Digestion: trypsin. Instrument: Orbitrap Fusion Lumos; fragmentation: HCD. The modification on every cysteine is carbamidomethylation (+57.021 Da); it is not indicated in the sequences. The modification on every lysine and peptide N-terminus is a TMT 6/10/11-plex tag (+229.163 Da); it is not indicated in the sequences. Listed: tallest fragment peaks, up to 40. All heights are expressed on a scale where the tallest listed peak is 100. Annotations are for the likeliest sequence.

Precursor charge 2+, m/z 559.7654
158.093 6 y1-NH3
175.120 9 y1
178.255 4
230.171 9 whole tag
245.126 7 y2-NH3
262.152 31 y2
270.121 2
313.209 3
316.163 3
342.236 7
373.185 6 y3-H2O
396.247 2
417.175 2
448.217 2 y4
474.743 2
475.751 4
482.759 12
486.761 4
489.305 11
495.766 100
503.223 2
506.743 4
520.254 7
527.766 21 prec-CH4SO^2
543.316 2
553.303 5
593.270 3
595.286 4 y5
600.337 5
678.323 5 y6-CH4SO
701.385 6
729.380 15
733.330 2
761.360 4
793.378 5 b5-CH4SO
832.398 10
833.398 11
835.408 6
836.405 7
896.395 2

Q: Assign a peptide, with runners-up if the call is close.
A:
1. M[Oxidation]M[Oxidation]FGESR (confidence 0.99)

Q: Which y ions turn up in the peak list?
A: y1, y2, y4 and y5.

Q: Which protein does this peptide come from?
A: Phenylalanine--tRNA ligase alpha subunit (pheS, B8G0L8), residues 236 to 242.

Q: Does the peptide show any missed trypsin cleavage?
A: No site was missed.

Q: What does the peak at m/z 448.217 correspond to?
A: m/z 448.217 is labelled y4, which refers to the last 4 residues (GESR), charge 1+.